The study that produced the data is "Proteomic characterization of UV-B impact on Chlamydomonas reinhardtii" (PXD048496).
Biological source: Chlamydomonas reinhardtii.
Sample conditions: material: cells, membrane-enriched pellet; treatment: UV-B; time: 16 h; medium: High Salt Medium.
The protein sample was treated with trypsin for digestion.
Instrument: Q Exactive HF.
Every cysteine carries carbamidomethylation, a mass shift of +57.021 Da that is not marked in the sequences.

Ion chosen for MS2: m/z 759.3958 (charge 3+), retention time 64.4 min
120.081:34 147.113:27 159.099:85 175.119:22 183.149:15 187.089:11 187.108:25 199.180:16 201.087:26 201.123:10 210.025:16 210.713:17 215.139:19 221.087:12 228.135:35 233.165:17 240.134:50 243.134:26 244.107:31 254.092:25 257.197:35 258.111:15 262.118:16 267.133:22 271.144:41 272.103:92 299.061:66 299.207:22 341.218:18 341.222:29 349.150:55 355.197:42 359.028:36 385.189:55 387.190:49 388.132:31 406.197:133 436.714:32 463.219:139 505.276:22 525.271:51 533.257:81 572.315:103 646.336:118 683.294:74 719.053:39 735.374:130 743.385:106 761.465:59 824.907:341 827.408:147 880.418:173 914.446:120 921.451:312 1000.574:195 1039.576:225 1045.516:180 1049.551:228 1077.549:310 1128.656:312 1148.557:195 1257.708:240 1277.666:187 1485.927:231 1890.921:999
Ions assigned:
* 147.113 = y1
* 533.257 = y4
* 267.133 = y4++
* 646.336 = y5
* 1000.574 = y8
* 1128.656 = y9
* 1257.708 = y10
* 1045.516 = y17++
* 187.108 = b2
* 387.190 = b4
* 240.134 = b3-H2O
* 388.132 = internal-EEE
* 120.081 = imm F
Call: VSAEEEFNLEKLQLLEQEK (0.90)
Modifications: none
Formula: C100H162N24O36
Theoretical neutral mass: 2275.1584 Da
Mass error: +3.2 ppm
Intensity explained: 21%
Bond coverage: 8 of 18
Source protein: Uncharacterized protein (CHLRE_17g734500v5, A8IW47)
Organism: Chlamydomonas reinhardtii
Residues whose order the peaks leave open: V1-S2, A3-E4, E5-L9, L12-L14, E16-E18